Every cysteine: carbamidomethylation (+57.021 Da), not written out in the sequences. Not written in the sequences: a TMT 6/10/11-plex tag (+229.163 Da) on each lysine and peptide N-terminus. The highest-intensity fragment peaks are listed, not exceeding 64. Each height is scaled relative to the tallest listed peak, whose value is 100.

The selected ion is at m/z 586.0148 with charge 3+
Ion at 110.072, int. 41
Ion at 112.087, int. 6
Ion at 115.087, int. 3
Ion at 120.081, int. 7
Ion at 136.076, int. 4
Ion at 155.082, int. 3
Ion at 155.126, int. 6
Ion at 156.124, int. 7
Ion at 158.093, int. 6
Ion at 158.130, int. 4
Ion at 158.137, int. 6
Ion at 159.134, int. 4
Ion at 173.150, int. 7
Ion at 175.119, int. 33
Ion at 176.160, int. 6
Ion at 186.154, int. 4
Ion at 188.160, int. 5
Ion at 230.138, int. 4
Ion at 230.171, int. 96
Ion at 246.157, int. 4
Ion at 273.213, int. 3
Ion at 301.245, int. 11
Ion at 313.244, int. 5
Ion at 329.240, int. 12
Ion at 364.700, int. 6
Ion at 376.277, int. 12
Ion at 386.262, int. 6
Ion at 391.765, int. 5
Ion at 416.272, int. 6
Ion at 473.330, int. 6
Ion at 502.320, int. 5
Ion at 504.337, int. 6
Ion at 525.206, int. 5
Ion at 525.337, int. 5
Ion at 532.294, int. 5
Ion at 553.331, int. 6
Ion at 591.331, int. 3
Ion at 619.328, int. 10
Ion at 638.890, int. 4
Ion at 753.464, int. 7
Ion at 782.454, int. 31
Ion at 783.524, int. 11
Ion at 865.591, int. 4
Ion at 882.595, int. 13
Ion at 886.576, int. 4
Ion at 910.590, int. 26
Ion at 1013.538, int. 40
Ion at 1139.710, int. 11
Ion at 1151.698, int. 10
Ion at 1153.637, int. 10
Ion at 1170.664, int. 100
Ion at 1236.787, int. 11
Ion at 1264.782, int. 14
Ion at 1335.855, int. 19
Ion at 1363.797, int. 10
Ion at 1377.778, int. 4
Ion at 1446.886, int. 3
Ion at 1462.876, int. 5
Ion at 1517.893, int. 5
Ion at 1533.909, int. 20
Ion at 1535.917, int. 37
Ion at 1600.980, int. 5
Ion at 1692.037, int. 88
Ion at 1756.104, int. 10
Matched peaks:
y1: 175.119
y2: 246.157
b1: 329.240
b2: 416.272
b3: 553.331
b4: 910.590
b7: 1151.698
b8: 1264.782
y1-17: 158.093
y9-64: 1139.710
y11-64: 1363.797
b10-64: 1446.886
b11-18^2+: 782.454
a1: 301.245
a3: 525.337
a4: 882.595
a8: 1236.787
H immonium: 110.072
R-17 immonium: 112.087
whole tag: 230.171
Assignment: VSHKPSGLVM(ox)AR
Certainty: 99%
Next best: nothing close
Mods: oxidation on M10 | Calculated mass: 1755.0231 Da | Matched intensity: 41% | Backbone bonds with an ion: 8 of 11 | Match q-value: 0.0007 | Source protein: Dual specificity mitogen-activated protein kinase kinase 1 (MAP2K1, Q02750) | Location: 85-96 | Measured neutral mass: 1755.023 Da

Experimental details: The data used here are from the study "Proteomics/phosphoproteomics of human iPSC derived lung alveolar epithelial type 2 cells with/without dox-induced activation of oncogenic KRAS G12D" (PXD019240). Material from Homo sapiens was analysed. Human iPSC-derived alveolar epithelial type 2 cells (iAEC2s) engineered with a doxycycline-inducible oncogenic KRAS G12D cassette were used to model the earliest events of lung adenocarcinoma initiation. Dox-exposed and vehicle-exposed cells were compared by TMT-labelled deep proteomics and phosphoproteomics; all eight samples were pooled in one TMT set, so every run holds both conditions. The sample: strain: iPSC line with NKX2-1 GFP and SFTPC tdTomato reporters; material: iPSC-derived alveolar epithelial type 2 cells; genotype: doxycycline-inducible KRAS G12D in AAVS1; extract: whole proteome; tmt mix: doxycycline vs vehicle. The peptides come from proteins digested with trypsin. MS used: Q Exactive HF-X. Processing: isotope clusters collapsed and converted to charge 1; other peaks left as measured.